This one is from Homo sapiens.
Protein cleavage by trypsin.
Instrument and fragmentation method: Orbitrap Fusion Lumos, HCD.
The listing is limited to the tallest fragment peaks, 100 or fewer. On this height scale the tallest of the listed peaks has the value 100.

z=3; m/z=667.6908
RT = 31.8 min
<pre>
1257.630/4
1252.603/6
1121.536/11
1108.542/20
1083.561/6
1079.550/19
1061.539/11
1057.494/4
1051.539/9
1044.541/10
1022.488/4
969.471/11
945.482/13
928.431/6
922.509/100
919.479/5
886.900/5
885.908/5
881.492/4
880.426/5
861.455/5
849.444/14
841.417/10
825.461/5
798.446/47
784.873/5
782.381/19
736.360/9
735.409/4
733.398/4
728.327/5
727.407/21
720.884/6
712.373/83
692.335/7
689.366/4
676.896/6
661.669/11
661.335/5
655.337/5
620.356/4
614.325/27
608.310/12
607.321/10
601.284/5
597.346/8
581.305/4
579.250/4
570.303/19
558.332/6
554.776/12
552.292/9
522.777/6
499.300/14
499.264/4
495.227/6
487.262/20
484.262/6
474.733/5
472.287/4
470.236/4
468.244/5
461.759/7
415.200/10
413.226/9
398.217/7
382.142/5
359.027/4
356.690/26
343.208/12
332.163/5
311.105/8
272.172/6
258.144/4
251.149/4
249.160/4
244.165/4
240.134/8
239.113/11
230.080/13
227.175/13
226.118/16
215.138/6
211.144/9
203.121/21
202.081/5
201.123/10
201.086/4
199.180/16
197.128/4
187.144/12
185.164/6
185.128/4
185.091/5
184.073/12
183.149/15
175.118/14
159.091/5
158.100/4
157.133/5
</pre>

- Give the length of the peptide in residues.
  The peptide is 18 residues long.

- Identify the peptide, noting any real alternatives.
  IFHTAPDPSIPLPQPQSR, 99%

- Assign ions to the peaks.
  175.12 y1
356.69 y6²⁺
398.22 b3
461.76 y8²⁺
470.24 y4-NH3
474.73 b9-H2O²⁺
487.26 y4
499.26 b4
552.29 b5-H2O
570.30 b5
712.37 y6
782.38 b7
825.46 y7
861.46 b16-H2O²⁺
922.51 y8
1061.54 b10-H2O
1079.55 b10

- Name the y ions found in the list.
  y1, y4, y6, y7 and y8.

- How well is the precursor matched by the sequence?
  Theoretical m/z 667.6899; mass error +1.3 ppm.

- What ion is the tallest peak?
  The peak at m/z 922.509 comes from y8, that is, the last 8 residues (PLPQPQSR), charge 1+.